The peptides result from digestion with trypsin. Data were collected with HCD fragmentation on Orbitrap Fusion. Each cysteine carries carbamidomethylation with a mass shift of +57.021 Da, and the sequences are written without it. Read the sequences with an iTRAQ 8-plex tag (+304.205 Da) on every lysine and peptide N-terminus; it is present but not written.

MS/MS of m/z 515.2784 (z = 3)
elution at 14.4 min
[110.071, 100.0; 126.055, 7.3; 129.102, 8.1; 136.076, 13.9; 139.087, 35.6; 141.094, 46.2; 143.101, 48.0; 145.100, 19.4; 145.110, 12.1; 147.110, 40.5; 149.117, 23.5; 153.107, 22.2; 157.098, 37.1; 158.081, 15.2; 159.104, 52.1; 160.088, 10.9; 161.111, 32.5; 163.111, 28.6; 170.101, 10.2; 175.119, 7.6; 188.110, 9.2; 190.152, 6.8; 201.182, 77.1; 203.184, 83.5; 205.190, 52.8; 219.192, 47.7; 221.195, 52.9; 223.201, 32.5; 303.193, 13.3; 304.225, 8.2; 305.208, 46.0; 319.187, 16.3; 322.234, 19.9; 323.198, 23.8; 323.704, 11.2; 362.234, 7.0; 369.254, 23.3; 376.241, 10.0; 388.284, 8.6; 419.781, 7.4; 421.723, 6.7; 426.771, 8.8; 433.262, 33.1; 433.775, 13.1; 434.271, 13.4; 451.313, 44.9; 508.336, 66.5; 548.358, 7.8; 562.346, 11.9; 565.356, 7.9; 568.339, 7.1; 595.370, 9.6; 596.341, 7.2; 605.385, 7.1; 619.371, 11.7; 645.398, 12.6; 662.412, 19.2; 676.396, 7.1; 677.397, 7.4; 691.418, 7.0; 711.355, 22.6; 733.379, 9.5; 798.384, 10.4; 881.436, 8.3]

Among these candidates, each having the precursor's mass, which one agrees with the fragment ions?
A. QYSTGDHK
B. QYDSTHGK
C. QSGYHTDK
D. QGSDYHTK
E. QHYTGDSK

Answer: B

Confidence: confident, 99%
Fragment assignments: immonium H at 110.071, immonium Y at 136.076, intact tag at 305.208, y3^2 at 323.198, b1 at 433.262, y1 at 451.313, y2 at 508.336, a2 at 568.339, b2 at 596.341, y3 at 645.398, b3 at 711.355, b4 at 798.384, b5-18 at 881.436